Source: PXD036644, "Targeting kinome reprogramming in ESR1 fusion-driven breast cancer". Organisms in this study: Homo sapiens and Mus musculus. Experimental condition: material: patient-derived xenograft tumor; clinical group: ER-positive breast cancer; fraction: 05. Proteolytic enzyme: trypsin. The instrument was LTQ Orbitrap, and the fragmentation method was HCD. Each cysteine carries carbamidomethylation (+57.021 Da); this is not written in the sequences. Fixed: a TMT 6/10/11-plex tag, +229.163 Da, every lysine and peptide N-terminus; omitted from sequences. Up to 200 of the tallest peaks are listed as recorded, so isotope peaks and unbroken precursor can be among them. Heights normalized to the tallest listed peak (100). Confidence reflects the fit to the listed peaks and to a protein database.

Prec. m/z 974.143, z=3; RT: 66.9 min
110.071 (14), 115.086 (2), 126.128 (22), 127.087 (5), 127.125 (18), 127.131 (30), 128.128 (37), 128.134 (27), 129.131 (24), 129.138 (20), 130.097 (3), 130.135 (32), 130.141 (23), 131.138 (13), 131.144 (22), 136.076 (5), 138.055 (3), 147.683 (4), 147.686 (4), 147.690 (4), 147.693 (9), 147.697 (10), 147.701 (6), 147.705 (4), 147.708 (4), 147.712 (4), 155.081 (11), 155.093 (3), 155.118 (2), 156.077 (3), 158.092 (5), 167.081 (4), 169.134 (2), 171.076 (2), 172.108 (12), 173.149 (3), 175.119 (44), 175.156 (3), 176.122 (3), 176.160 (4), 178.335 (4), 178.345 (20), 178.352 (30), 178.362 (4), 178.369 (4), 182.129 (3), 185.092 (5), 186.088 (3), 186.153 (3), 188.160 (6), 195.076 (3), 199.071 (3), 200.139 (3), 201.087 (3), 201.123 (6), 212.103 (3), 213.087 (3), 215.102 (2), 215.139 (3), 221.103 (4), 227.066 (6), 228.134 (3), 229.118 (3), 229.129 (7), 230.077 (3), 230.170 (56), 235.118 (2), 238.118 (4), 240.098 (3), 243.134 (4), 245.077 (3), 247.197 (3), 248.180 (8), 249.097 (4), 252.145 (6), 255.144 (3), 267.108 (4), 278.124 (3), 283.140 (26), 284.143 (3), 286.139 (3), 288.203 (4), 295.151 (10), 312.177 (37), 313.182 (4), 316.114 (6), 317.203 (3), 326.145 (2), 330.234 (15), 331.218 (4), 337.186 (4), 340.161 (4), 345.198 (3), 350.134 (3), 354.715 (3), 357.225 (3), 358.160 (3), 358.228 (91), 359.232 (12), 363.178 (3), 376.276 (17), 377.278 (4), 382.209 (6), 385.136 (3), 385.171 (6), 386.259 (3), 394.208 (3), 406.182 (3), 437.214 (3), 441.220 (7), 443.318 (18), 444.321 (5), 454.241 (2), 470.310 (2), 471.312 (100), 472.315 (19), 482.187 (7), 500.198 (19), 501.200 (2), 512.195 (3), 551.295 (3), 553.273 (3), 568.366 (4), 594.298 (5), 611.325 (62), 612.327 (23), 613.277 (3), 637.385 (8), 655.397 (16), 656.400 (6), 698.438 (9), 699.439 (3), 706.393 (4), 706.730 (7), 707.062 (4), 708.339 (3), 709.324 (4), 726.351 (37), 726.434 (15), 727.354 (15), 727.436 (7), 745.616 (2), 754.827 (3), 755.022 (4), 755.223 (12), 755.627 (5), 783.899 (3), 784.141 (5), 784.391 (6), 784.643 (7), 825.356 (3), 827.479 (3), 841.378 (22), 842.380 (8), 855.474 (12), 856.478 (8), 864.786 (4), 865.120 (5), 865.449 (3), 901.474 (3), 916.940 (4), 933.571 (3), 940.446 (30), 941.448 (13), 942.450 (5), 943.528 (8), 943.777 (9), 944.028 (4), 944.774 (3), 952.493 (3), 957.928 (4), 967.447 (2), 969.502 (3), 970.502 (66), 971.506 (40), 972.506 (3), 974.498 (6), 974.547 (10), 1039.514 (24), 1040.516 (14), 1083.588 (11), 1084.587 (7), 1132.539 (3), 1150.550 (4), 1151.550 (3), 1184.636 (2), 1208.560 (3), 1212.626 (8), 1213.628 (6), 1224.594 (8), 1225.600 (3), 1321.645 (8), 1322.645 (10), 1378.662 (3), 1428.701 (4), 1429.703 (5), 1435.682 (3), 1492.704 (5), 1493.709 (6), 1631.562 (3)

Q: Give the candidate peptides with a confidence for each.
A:
- QIPSAEDLETDGGGPGQVVDDGLEHR (secure, 99%)

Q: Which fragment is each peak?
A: 471.312 = b2, 358.228 = b1, 970.502 = b7, 611.325 = y5, 230.170 = intact tag, 175.119 = y1, 971.506 = b7 13C, 726.351 = y6, 312.177 = y2, 128.128 = reporter, 130.135 = reporter, 127.131 = reporter, 940.446 = y8, 128.134 = reporter, 283.140 = int PGQ, 129.131 = reporter, 1039.514 = y9, 130.141 = reporter, 612.327 = y5 13C, 841.378 = y7, 126.128 = reporter, 131.144 = reporter, 129.138 = reporter, 472.315 = b2 13C, 500.198 = int PSAED, 127.125 = reporter, 443.318 = a2, 655.397 = b4, 727.354 = y6 13C, 330.234 = a1, 726.434 = b5, 1040.516 = y9 13C, 110.071 = imm(H), 131.138 = reporter, 941.448 = y8 13C, 855.474 = b6, 359.232 = b1 13C, 1083.588 = b8, 155.081 = int GP, 295.151 = y2-NH3, 1322.645 = y12 13C, 698.438 = a5, 1224.594 = y11, 1212.626 = b9, 856.478 = b6 13C, 842.380 = y7 13C, 637.385 = b4-H2O, 1321.645 = y12, 1084.587 = b8 13C, 441.220 = y3, 727.436 = b5 13C, 201.123 = int DL-CO, 1493.709 = y15 13C, 316.114 = int AED, 382.209 = int PGQV, 1213.628 = b9 13C, 656.400 = b4 13C, 227.066 = int ED-H2O, 385.171 = int PSAE, 1492.704 = y15, 594.298 = y5-NH3, 942.450 = y8 13C2, 127.087 = int GP-CO, 185.092 = int PS, 158.092 = y1-NH3, 1429.703 = b11 13C, 444.321 = a2 13C, 249.097 = int EH-H2O, 313.182 = y2 13C, 167.081 = int PS-H2O, 1150.550 = y10-NH3, 340.161 = int GPGQ, 709.324 = y6-NH3, 267.108 = int EH, 1428.701 = b11, 568.366 = b3, 243.134 = int LE, 200.139 = int QV-CO, 437.214 = int GLEH, 201.087 = int AE, 952.493 = b7-H2O, 972.506 = b7 13C2, 1151.550 = y10-NH3 13C, 245.077 = int ED, 613.277 = int PSAEDL, 1225.600 = y11 13C, 699.439 = a5 13C, 1435.682 = y14, 827.479 = a6, 358.160 = int EDL, 229.118 = int DL, 212.103 = int GGP, 1378.662 = y13, 708.339 = y6-H2O, 230.077 = int DGG, 186.088 = int GQ, 215.139 = int LE-CO, 284.143 = int PGQ 13C, 176.122 = y1 13C, 228.134 = int QV, 286.139 = int DGL, 1184.636 = a9, 501.200 = int PSAED 13C, 967.447 = y19-NH3 2+, 215.102 = int VD

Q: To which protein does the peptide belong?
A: Histone deacetylase 7 (HDAC7, Q8WUI4, Homo sapiens), residues 402 to 427.

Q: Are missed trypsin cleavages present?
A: Zero.